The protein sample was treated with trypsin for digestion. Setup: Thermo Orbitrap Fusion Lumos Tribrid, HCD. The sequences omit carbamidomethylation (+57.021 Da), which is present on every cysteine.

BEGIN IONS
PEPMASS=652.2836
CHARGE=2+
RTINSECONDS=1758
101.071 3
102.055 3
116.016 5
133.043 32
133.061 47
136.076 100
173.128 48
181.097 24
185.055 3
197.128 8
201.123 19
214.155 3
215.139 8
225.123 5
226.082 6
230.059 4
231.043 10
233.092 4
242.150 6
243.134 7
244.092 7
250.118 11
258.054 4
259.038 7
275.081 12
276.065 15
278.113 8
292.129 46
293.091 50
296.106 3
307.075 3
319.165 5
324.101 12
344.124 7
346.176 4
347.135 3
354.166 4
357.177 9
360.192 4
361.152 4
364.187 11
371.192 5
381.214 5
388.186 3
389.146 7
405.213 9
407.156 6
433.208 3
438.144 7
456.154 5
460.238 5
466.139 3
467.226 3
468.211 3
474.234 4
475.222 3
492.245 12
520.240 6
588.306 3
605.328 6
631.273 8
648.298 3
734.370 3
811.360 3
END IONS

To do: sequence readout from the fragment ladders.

The precursor at m/z 652.2836, charge 2+, has a neutral mass of 1302.553 Da.

y series (read from the C-terminus; start 19.018, water plus a proton):
y1 133.061: +114.043 = N
y2 293.091: +160.030 = C(+57.02)
y3 456.154: +163.063 = Y
Going from the last y ion to the whole peptide (MH+): 847.41 = a gap, left open

Beginning at a proton (1.007), read the b ions from the N-terminus:
b2 201.123: +200.116 = tentatively L/I + S, or T + V, order unknown
b3 364.187: +163.064 = Y
b4 492.245: +128.058 = Q
b5 605.328: +113.083 = L/I
b6 734.370: +129.042 = E

b 734.370 plus y 456.154 differs from the neutral mass plus two protons by 114.04 = N

These steps get as far as <gap 200.116>YQLENYCN, leaving the gaps open. Read L as L or I.

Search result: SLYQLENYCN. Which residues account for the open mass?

SL accounts for the 200.116 gap (calc. 200.116).
Whole peptide: calculated 1302.555 Da, measured 1302.553.

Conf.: 99%
Peak identities: [(101.071, "immonium Q"), (102.055, "immonium E"), (133.043, "immonium C(cam)"), (133.061, "y1"), (136.076, "immonium Y"), (173.128, "a2"), (201.123, "b2"), (214.155, "int. QL-CO"), (215.139, "int. LE-CO"), (225.123, "int. LE-H2O"), (226.082, "int. EN-H2O"), (242.150, "int. QL"), (243.134, "int. LE"), (244.092, "int. EN"), (250.118, "int. NY-CO"), (275.081, "y2-H2O"), (276.065, "y2-NH3"), (278.113, "int. NY"), (292.129, "int. YQ"), (293.091, "y2"), (296.106, "int. YC-CO"), (324.101, "int. YC"), (346.176, "b3-H2O"), (357.177, "int. LEN"), (364.187, "b3"), (371.192, "int. QLE"), (389.146, "int. ENY-H2O"), (405.213, "int. LYQ"), (407.156, "int. ENY"), (438.144, "y3-H2O"), (456.154, "y3"), (474.234, "b4-H2O"), (475.222, "b4-NH3"), (492.245, "b4"), (520.240, "int. LENY"), (588.306, "b5-NH3"), (605.328, "b5"), (734.370, "b6")]